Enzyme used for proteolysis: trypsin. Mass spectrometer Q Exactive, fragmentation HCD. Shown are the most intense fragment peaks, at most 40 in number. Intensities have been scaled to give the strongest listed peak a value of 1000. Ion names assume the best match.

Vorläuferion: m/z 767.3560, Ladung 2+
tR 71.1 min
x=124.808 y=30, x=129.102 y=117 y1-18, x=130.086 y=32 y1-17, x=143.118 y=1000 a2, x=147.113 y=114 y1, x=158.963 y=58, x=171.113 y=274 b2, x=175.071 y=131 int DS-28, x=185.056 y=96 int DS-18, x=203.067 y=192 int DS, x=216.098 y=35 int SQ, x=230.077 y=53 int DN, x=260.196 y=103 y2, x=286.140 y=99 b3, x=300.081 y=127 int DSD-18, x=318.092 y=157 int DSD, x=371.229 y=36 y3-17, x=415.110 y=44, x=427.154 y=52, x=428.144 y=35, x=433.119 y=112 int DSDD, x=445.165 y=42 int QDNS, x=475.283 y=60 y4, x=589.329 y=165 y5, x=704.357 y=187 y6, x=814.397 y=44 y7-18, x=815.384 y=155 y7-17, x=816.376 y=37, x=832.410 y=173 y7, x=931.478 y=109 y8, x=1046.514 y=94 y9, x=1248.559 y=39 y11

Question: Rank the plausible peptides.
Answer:
  GIDSDDVQDNSQLK 99%

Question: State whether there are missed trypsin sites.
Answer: No.

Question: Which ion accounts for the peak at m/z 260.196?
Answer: The ion at m/z 260.196 is y2, corresponding to the last 2 residues (LK), charge 1+.

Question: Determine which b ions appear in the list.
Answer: b2 and b3.